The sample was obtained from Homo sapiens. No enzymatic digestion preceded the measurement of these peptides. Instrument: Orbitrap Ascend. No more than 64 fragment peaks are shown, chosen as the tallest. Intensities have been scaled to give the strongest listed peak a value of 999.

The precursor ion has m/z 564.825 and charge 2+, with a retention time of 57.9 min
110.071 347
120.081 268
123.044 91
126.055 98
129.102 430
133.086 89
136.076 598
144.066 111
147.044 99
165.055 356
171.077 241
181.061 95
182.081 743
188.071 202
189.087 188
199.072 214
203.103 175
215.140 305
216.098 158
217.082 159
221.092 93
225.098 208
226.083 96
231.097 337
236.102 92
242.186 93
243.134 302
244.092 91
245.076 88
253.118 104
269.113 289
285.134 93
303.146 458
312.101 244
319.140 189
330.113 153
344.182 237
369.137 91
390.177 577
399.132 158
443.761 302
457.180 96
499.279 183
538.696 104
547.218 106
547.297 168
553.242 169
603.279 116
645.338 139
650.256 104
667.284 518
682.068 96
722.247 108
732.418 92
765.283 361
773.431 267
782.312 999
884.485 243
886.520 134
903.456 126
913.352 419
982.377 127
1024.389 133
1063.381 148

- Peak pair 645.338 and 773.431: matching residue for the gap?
  Delta = 128.093; match: lysine (K) (residue mass 128.095).

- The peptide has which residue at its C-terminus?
  Y, tyrosine.

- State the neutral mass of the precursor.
  Subtract 1.00728 from the m/z and multiply the result by 2: 1127.635 Da.

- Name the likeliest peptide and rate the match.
  IELKVVQHY - near certain, 99%

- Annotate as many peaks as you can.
  182.081 (y1), 319.140 (y2), 645.338 (y5), 773.431 (y6), 886.520 (y7), 443.761 (y7^2), 243.134 (b2), 499.279 (y8-18^2), 215.140 (a2), 110.071 (H immonium), 136.076 (Y immonium)
Probably mixed in: ESMDNYSHF [z=2] - 217.082 (b2), 303.146 (y2), 390.177 (y3), 553.242 (y4), 667.284 (y5), 782.312 (y6), 913.352 (y7)